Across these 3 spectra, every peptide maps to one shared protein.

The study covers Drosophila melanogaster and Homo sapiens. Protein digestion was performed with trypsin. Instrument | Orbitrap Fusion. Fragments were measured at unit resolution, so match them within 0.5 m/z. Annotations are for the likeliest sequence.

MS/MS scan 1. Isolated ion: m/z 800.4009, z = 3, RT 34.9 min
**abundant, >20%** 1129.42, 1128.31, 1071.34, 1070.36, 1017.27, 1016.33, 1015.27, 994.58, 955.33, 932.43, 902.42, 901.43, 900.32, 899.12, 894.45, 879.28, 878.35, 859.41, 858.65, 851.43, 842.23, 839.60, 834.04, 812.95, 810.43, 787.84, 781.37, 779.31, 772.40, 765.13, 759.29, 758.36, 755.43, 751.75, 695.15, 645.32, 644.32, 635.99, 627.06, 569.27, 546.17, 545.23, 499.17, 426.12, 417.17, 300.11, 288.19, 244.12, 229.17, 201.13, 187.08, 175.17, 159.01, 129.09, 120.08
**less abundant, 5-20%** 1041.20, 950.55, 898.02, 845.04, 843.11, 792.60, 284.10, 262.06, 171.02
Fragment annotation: {"F immonium": 120.08, "y1+": 175.17, "y2+": 288.19, "y3+": 417.17, "b4+": 499.17, "y4+": 545.23, "y4+ isotope": 546.17, "b11++": 635.99, "y5+": 644.32, "y5+ isotope": 645.32, "b6+": 695.15, "y6+": 772.40, "y13++": 779.31, "b7+": 842.23, "b7+ isotope": 843.11, "b15++": 878.35, "y7+": 901.43, "b8+": 955.33, "y8+": 1016.33, "y8+ isotope": 1017.27, "b9+": 1070.36, "b9+ isotope": 1071.34, "y9+": 1129.42}
Peptide call: (+42.01)-MTSHPVFIDLSLDEQVQELR (0.99)

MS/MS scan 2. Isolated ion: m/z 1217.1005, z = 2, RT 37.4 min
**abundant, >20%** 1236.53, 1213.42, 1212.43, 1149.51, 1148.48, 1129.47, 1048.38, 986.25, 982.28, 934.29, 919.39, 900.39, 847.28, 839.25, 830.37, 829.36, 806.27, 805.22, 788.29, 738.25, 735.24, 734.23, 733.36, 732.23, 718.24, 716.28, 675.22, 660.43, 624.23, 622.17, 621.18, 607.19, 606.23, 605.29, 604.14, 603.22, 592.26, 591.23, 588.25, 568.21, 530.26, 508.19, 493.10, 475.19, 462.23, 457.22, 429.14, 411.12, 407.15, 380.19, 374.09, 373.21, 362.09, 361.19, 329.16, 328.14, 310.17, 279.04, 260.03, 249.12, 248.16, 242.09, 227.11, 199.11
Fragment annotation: {"a2+": 199.11, "b2+": 227.11, "y2+": 248.16, "b3-H2O+": 310.17, "b3+": 328.14, "y3+": 361.19, "b4-H2O+": 457.22, "y4+": 462.23, "b4+": 475.19, "b5-H2O+": 588.25, "y5+": 591.23, "y5+ isotope": 592.26, "b5+": 606.23, "b6-H2O+": 716.28, "b6+": 734.23, "b6+ isotope": 735.24, "y6+": 738.25, "b7-H2O+": 829.36, "y7+": 839.25, "b7+": 847.28, "b8-H2O+": 900.39, "y8+": 986.25, "y10+": 1212.43, "y10+ isotope": 1213.42}
Peptide call: LLTFMQLAESSPEM(+15.99)TFETLTK (0.99)

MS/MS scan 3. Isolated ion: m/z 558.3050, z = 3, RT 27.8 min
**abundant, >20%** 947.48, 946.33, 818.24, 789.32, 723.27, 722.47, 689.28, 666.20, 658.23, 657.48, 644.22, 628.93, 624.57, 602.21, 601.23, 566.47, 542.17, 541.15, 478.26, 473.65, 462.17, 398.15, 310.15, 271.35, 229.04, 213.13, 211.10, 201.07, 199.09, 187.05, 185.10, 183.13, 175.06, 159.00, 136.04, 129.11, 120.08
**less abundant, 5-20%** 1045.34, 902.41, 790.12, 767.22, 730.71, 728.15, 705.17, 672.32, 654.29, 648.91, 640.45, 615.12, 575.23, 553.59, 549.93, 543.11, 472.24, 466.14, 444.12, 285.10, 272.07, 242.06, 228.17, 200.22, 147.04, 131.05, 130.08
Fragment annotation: {"W immonium": 159.00, "y1+": 175.06, "a2+": 201.07, "b2+": 229.04, "y4-H2O+": 444.12, "y4+": 462.17, "y8++": 473.65, "b5+": 541.15, "b9++": 549.93, "y5+": 575.23, "y10++": 602.21, "y11++": 666.20, "y6-NH3+": 672.32, "y6+": 689.28, "y7+": 818.24, "y8+": 946.33, "y8+ isotope": 947.48}
Peptide call: DLLQAWKENLSTVR (0.99)

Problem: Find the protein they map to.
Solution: Eukaryotic translation initiation factor 3 subunit M (eIF3m, Q7JVI3, Drosophila melanogaster).

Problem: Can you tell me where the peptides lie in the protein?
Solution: MTSHPVFIDLSLDEQVQELR (1-20), LLTFMQLAESSPEMTFETLTK (280-300), DLLQAWKENLSTVR (353-366).

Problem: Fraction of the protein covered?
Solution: 14%, that is 55 of 387 residues.